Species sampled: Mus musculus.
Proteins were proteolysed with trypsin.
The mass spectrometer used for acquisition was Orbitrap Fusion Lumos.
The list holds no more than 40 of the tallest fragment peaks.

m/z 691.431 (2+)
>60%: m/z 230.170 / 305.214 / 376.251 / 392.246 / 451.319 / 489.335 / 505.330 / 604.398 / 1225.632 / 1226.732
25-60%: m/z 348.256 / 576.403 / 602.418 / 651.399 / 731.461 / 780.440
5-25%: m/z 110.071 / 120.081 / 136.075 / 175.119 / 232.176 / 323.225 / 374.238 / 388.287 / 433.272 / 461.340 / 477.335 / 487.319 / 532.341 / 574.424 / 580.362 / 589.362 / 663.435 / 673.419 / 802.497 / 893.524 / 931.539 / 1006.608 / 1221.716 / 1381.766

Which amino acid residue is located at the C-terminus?
K, lysine.

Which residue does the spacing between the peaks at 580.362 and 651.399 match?
The step is 71.037; alanine (A) has residue mass 71.037 and matches it.

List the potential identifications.
1) (tmtpro)-ALIEAEK(tmtpro) | probable
2) (tmtpro)-ALLEAEK(tmtpro) | unlikely
I/L variants: identical fragment masses.

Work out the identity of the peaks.
cleaved tag = 305.214 | a1+ = 348.256 | b1+ = 376.251 | y1+ = 451.319 | a2+ = 461.340 | b2+ = 489.335 | a3+ = 574.424 | y2+ = 580.362 | b3+ = 602.418 | y3+ = 651.399 | b4+ = 731.461 | y4+ = 780.440 | b5+ = 802.497 | y5+ = 893.524 | b6+ = 931.539 | y6+ = 1006.608

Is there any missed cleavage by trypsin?
Zero.

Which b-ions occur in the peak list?
b1, b2, b3, b4, b5 and b6.